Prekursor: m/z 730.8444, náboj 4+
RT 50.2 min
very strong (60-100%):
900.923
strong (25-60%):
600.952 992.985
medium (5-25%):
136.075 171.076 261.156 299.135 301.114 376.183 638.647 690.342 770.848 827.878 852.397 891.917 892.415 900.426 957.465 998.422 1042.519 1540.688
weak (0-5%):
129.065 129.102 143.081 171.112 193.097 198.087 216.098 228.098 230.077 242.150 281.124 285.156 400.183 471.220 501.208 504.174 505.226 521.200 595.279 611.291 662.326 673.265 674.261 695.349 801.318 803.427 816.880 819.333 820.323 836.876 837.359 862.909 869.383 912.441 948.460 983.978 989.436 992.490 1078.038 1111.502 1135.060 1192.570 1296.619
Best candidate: GASTGYDNAVALPAGGRGDEEELGKEN(deam)NK
Confidence in the match: 95%
Lower-ranked matches: GASTGYDNAVALPAGGRGDEEELGKENN(deam)K, 5%
Positional isomers that this scan does not fully resolve.
Modifications: deamidation on N27; Error: +0.1 ppm; Explained intensity: 77%; Bonds covered: 16 of 28; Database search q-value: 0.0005; Precursor neutral mass: 2919.348 Da; Order not shown by the fragments: G1-A2, T4-Y6, G15-E22, G24-K25, N28-K29
Peak assignments (top candidate): 261.156: y2 | 376.183: y3 | 505.226: y4 | 690.342: y6 | 803.427: y7 | 816.880: y15^2+ | 852.397: y16^2+ | 900.923: y17^2+ | 600.952: y17^3+ | 957.465: y18^2+ | 638.647: y18^3+ | 992.985: y19^2+ | 662.326: y19^3+ | 1042.519: y20^2+ | 695.349: y20^3+ | 1078.038: y21^2+ | 1135.060: y22^2+ | 1192.570: y23^2+ | 129.065: b2 | 216.098: b3 | 129.102: y1-18 | 891.917: y17-18^2+ | 892.415: y17-17^2+ | 948.460: y18-18^2+ | 983.978: y19-18^2+ | 198.087: b3-18 | 299.135: b4-18 | 819.333: b9-18 | 989.436: b11-18 | 171.112: internal AV | 230.077: internal DN | 242.150: internal AVA | 285.156: internal NAV | 301.114: internal DNA | 400.183: internal DNAV | 136.075: immonium Y

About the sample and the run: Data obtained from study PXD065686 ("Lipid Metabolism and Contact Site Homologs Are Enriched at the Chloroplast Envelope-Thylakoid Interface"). The sample material stems from Lathyrus oleraceus. The sample: material: chloroplast membrane fraction; extract: sucrose gradient membrane fraction, in-gel tryptic digest. Proteolysis: trypsin. The peptides were measured on Orbitrap Eclipse.